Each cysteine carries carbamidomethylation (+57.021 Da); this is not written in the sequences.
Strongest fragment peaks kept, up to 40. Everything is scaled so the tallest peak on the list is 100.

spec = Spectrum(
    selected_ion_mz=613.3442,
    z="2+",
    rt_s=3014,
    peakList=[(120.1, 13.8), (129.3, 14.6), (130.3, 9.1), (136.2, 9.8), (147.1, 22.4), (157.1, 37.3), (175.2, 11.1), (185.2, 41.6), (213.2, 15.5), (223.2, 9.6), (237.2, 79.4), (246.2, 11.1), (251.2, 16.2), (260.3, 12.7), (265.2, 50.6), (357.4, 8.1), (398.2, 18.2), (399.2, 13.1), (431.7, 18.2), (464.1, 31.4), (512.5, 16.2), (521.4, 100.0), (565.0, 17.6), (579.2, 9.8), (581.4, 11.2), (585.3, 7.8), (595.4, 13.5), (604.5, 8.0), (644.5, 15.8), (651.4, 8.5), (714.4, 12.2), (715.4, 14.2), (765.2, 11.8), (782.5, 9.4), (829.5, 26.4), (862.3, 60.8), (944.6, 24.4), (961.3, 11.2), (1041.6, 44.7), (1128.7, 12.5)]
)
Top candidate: PSPDGQGTLLIK - high, 99%
Mods: none; Calculated monoisotopic mass: 1224.6714 Da; Precursor mass error: +2.0 ppm; Share of listed intensity explained: 43%; Bonds covered: 7 of 11; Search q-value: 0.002; Precursor neutral mass: 1224.674 Da; Order not shown by the fragments: G5-Q6, G7-L10
Interpreted peaks:
147.1 y1
157.1 a2
185.2 b2
260.3 y2
512.5 y10-H2O^2+
521.4 y10^2+
565.0 y11^2+
604.5 prec-H2O^2+
644.5 y6
829.5 y8
944.6 y9
1041.6 y10
1128.7 y11

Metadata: Taxonomy: Salmonella phage SPN3US. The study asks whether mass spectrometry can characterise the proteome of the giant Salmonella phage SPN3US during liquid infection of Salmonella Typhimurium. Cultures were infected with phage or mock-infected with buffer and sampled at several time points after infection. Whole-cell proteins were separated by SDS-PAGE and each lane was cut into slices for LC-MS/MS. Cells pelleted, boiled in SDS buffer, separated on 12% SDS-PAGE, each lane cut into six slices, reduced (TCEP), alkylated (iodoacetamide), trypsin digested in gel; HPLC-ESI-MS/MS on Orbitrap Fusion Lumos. Sample details: material: cells; medium: M9CA medium with glucose. The peptides come from proteins digested with trypsin. What were the spectra measured on? Orbitrap Fusion Lumos. Fragment m/z values are accurate only to about 0.5.